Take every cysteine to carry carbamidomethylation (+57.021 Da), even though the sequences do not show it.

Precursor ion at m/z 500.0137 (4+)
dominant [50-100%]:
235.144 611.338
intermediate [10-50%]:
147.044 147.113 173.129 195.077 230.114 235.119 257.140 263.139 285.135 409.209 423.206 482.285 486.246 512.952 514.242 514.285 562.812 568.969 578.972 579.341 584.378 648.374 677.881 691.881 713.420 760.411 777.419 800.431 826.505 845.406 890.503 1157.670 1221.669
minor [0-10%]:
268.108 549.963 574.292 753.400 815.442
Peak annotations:
y1 +K	147.113
y5	648.374
y6 +E	777.419
y7 +I	890.503
y8++ +H	514.285
y9++ +P	562.812
y10 +P	1221.669
y10++	611.338
y12++ +FH	753.400
y14+++ +TQ	578.972
b2 +YV	263.139
y5-CH4SO	584.378
y6-CH4SO	713.420
y7-CH4SO	826.505
y8-CH4SO++	482.285
y10-CH4SO	1157.670
y10-CH4SO++	579.341
a2	235.144
internal TQ	230.114
internal HP	235.119
internal FH-CO	257.140
internal FH	285.135
internal TQFH	514.242
What it could be:
  YVTQFHPPHIEIQM[+15.9949]LK 99%
PTMs: oxidation on M14 | Elemental formula: C93H141N23O24S | Intensity explained: 71% | Backbone bonds with an ion: 9 of 15 | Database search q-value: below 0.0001 | Protein's organism: Mus musculus | Order taken from the database: Y1-V2, T3-Q4, F5-H6, I12-L15

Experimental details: No protease step here; the peptides were measured undigested. The measurements were made on Q Exactive.